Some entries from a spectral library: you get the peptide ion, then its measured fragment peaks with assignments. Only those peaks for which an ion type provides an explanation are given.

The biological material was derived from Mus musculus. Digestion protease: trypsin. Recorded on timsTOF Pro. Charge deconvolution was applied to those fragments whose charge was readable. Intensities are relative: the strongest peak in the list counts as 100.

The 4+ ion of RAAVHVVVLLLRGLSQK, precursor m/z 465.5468
271.1882;5 (a3)
370.2552;54 (a4)
398.2498;97 (b4)
401.2524;4 (y7^2+)
507.3116;24 (a5)
518.2806;4 (b5-17)
535.3090;100 (b5)
604.8918;4 (y11-17^2+)
634.3746;18 (b6)
688.4056;5 (y6)
705.4512;4 (a7)
733.4453;4 (b7)
801.4894;13 (y7)
832.5160;11 (b8)
914.5774;26 (y8)
1010.6332;10 (y9-17)
1027.6622;26 (y9)
1126.7260;21 (y10)
1225.7952;12 (y11)
1327.8679;5 (b12)
1384.8987;4 (b13)
1567.9832;4 (b15-17)
1859.1707;9 (precursor)
Match probability: 99%

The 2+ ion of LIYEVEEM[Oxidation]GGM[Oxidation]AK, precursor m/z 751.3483
199.1791;10 (a2)
227.1744;31 (b2)
293.1114;22 (internal YE)
390.2362;7 (b3)
406.1956;6 (internal IYE)
422.2043;6 (y4)
433.6672;8 (y8-18^2+)
479.2247;5 (y5)
562.2657;7 (y6-64)
618.3508;15 (b5)
626.2682;13 (y6)
755.3084;32 (y7)
884.3488;57 (y8)
919.4113;10 (y9-64)
965.3964;8 (y9-18)
983.4175;47 (y9)
1023.4670;5 (b8)
1112.4572;16 (y10)
1211.5272;26 (y11-64)
1257.5226;9 (y11-18)
1275.5219;100 (y11)
1388.5989;6 (y12)
Match probability: 99%